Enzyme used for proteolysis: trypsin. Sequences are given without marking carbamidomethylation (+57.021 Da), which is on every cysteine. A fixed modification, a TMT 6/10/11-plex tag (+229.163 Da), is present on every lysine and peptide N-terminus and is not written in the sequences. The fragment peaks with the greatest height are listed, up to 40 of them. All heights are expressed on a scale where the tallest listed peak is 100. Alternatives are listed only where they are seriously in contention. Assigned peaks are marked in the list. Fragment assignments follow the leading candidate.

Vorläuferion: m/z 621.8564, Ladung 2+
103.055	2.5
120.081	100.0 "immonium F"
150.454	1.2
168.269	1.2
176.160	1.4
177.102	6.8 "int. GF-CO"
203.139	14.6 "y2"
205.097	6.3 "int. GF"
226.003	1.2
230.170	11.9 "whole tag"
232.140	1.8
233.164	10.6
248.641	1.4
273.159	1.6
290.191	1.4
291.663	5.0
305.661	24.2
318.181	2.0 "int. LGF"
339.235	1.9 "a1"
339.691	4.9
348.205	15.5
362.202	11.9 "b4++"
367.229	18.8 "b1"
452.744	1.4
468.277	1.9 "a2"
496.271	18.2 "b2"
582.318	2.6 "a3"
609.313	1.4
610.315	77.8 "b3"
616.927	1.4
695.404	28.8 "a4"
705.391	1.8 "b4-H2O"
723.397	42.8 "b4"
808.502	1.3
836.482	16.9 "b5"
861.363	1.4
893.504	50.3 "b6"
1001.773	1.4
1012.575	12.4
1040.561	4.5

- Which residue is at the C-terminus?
  Residue: alanine (A).

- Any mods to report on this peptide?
  Negative.

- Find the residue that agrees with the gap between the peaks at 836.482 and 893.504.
  The interval measures 57.022 and matches glycine (G), residue mass 57.021.

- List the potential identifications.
  - HENILGFIA - 99%

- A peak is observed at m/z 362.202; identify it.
  The ion b4++ gives the peak at m/z 362.202; it corresponds to the first 4 residues (HENI), charge 2+.

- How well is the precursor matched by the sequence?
  Error in ppm: +0.9 (calculated m/z 621.8558).

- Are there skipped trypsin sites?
  Count: 0.